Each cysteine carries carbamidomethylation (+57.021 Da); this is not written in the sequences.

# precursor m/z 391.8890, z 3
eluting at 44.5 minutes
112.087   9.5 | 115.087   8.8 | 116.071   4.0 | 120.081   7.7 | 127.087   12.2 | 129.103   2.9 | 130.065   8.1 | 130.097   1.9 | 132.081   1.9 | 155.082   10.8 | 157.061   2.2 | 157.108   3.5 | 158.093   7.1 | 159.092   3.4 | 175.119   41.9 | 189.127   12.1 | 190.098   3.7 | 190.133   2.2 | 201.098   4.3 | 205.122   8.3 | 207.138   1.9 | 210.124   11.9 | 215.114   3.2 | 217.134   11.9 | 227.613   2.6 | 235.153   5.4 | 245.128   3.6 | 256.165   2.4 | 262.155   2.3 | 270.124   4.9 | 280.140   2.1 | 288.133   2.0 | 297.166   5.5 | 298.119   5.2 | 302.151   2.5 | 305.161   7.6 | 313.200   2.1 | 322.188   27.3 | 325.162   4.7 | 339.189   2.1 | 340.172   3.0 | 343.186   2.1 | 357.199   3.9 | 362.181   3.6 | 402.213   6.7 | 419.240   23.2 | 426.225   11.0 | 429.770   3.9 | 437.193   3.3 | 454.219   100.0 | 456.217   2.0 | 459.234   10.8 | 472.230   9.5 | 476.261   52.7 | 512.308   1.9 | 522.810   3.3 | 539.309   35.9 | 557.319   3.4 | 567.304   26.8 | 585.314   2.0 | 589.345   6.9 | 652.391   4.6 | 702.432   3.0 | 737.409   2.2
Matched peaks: 175.12 [y1 +R], 322.19 [y2 +F], 419.24 [y3 +P], 210.12 [y3^2], 476.26 [y4 +G], 589.35 [y5 +L], 702.43 [y6 +L], 429.77 [y7^2 +R], 522.81 [y8^2 +W], 472.23 [b3 +EWR], 585.31 [b4 +L], 157.11 [y1-H2O], 158.09 [y1-NH3], 305.16 [y2-NH3], 402.21 [y3-NH3], 459.23 [y4-NH3], 298.12 [b2-H2O], 454.22 [b3-H2O], 227.61 [b3-H2O^2], 567.30 [b4-H2O], 737.41 [b6-H2O], 288.13 [a2], 557.32 [a4], 127.09 [internal-GP-CO], 155.08 [internal-GP], 217.13 [internal-PF-CO], 245.13 [internal-PF], 302.15 [internal-GPF], 343.19 [internal-WR], 112.09 [Imm-R-NH3], 120.08 [Imm-F], 159.09 [Imm-W]
ID: EWRLLGPFR
Estimated confidence: secure
Lower-ranked matches: none in contention
Modifications: none
Molecular formula: C56H84N16O12
Matched intensity: 72%
Observed mass: 1172.645 Da
Residues whose order the peaks leave open: none

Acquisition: Conditions of this sample: run type: standard. Peptide fragmentation: HCD. The sample consists of synthetic peptides.